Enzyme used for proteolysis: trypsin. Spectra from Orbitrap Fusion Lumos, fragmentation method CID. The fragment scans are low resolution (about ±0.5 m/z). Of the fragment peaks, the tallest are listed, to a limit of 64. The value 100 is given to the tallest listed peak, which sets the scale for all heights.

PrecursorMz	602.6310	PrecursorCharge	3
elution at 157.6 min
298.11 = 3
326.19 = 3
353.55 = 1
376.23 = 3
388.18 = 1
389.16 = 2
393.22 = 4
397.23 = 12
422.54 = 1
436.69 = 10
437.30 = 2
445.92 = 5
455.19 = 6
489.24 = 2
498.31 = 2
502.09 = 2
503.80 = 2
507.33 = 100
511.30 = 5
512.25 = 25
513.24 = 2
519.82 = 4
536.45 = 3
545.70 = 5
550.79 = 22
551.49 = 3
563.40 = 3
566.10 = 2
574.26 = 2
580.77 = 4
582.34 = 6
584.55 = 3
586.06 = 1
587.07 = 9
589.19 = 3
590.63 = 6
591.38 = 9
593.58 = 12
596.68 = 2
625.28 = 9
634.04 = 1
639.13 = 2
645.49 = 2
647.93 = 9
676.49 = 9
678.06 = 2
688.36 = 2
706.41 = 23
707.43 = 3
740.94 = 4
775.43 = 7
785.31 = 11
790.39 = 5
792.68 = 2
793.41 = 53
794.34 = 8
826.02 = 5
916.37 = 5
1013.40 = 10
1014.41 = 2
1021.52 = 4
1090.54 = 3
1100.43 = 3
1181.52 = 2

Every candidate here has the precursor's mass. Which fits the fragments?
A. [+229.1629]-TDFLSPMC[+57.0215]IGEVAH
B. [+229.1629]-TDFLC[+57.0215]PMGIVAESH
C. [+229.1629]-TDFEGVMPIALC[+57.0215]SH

Answer: A
For the b and y ions, the match counts are 17 for A, 6 for B and 3 for C.

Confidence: 99%
Identified fragments: 326.19 is y3+ | 455.19 is y4+ | 512.25 is y5+ | 625.28 is y6+ | 785.31 is y7+ | 393.22 is y7++ | 916.37 is y8+ | 1013.40 is y9+ | 507.33 is y9++ | 1100.43 is y10+ | 550.79 is y10++ | 706.41 is b4+ | 793.41 is b5+ | 397.23 is b5++ | 1021.52 is b7+ | 511.30 is b7++ | 1181.52 is b8+ | 591.38 is b8++ | 647.93 is b9++ | 676.49 is b10++ | 740.94 is b11++ | 790.39 is b12++ | 826.02 is b13++ | 775.43 is b5-H2O+ | 582.34 is b8-H2O++ | 513.24 is y5+ M+1 | 707.43 is b4+ M+1 | 794.34 is b5+ M+1 | 1014.41 is y9+ M+1